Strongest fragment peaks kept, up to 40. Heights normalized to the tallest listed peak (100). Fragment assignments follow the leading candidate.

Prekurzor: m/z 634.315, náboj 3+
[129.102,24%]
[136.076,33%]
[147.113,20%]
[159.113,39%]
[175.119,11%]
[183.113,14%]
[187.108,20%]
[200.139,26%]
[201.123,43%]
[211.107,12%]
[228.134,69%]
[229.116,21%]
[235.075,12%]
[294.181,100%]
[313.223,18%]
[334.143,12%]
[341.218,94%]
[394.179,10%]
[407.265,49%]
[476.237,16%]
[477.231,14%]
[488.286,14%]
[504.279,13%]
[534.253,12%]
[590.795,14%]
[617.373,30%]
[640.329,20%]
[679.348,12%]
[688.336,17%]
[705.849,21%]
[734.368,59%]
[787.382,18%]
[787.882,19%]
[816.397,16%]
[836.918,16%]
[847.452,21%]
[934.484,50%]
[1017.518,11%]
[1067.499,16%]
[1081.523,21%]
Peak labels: 136.076 imm(Y) | 175.119 y1 | 201.123 a2 | 211.107 b2-H2O | 229.116 b2 | 394.179 int(VYM) | 477.231 y8(2+) | 534.253 y9(2+) | 590.795 y10(2+) | 640.329 y11(2+) | 688.336 y6 | 705.849 y12(2+) | 787.382 y13(2+) | 787.882 y13(2+)+i | 816.397 y7 | 836.918 y14(2+) | 1067.499 y9
Interpretation: EVVYMVINHQGEQAQR
Estimated confidence: almost certain
Other candidates: -
Modified residues: none
Formula: C81H129N25O26S
Calculated monoisotopic mass: 1899.9261 Da
Bond coverage: 10 of 15
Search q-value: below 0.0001
Measured neutral mass: 1899.923 Da
Probable second peptide in the scan: SVM[+15.9949]SLTESELR (2+), giving 187.108 b2 | 334.143 b3 | 504.279 y4 | 734.368 y6 | 847.452 y7 | 934.484 y8 | 1081.523 y9

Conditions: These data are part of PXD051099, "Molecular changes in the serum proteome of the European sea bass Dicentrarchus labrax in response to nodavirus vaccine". Sample origin: Dicentrarchus labrax. Sample conditions: material: blood serum. The digesting enzyme was trypsin. Acquisition instrument: Orbitrap Exploris 480.